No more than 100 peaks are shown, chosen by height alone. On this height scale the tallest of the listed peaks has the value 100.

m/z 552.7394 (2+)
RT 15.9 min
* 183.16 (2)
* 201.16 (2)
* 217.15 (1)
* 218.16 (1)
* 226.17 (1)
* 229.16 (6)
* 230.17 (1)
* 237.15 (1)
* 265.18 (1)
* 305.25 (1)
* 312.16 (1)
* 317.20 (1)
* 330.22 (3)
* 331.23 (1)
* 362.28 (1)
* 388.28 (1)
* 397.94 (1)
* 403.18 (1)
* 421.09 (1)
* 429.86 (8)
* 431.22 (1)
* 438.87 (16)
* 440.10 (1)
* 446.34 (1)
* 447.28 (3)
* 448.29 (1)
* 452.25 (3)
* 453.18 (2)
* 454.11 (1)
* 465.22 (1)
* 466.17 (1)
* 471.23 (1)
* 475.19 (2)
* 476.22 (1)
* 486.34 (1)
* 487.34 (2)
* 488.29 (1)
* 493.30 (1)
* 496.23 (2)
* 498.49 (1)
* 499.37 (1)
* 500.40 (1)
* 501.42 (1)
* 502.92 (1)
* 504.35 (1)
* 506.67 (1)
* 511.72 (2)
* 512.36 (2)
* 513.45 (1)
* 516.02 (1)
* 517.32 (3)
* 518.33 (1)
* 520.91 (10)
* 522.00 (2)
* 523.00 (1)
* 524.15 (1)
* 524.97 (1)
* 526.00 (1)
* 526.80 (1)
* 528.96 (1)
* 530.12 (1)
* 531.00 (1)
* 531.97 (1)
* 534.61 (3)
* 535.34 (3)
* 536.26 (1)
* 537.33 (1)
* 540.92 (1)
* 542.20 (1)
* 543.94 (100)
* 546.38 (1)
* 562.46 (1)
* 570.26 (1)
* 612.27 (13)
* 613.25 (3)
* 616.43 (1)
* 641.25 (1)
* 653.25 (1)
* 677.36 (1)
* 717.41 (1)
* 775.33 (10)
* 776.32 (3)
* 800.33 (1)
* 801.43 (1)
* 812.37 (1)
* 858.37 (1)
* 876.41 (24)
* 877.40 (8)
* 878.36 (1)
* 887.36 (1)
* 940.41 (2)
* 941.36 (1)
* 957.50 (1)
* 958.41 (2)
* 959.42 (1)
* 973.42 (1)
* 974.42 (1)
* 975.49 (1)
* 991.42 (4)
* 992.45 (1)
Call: LDTYC[+57.0215]M[+15.9949]SAK
ID confidence: 0.99
Alternative assignments: none found
Modifications: carbamidomethylation on C5 and oxidation on M6
Chemical formula: C45H73N11O17S2
Calculated monoisotopic mass: 1103.4627 Da
Precursor error: +1.4 ppm
Explained intensity: 73%
Residues whose order the peaks leave open: M6-A8
Fragment matches: 229.16 b2 | 330.22 b3 | 429.86 y7-H2O++ | 438.87 y7++ | 452.25 y4 | 475.19 b4-H2O | 476.22 b4-H2O 13C | 496.23 y8++ | 543.94 precursor-H2O++ | 612.27 y5 | 613.25 y5 13C | 775.33 y6 | 776.32 y6 13C | 876.41 y7 | 877.40 y7 13C | 958.41 b8 | 959.42 b8 13C | 991.42 y8 | 992.45 y8 13C

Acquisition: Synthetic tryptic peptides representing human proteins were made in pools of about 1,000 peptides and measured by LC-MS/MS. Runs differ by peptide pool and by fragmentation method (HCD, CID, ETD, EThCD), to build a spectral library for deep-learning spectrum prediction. Conditions of this sample: run type: standard; material: synthetic tryptic peptide pool. The instrument in this experiment was Orbitrap Fusion ETD; ions were fragmented by CID. Fragment masses are of low resolution, good to about 0.5 m/z. The peptides are synthetic standards.